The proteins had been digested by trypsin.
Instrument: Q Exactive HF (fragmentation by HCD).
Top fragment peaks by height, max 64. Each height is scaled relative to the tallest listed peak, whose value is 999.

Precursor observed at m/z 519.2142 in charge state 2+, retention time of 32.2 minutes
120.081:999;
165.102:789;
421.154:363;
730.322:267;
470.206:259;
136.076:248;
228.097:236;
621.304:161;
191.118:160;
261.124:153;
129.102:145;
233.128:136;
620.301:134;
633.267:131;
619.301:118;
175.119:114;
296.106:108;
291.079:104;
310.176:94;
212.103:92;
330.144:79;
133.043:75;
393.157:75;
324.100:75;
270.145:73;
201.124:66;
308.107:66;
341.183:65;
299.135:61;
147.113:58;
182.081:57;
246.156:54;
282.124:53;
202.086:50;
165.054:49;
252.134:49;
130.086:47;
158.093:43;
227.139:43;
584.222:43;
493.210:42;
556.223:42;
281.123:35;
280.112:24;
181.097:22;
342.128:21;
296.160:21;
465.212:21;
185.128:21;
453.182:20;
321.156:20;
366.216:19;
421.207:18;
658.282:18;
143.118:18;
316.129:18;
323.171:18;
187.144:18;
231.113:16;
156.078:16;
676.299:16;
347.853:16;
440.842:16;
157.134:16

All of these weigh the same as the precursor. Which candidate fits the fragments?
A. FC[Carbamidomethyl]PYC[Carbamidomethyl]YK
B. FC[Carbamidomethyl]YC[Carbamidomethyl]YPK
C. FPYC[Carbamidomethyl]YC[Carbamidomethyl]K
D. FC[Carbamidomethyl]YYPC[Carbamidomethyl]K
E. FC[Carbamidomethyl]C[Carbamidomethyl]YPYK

Best fit: A
The counts of b and y ions that match are 6 for A, 3 for B, 2 for C, 3 for D and 4 for E.

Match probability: 0.99
Ions assigned:
147.113	y1
310.176	y2
470.206	y3
633.267	y4
730.322	y5
308.107	b2
129.102	y1-H2O
130.086	y1-NH3
453.182	y3-NH3
280.112	a2
421.154	int. C[Carbamidomethyl]PY
120.081	immonium F
133.043	immonium C(cam)
136.076	immonium Y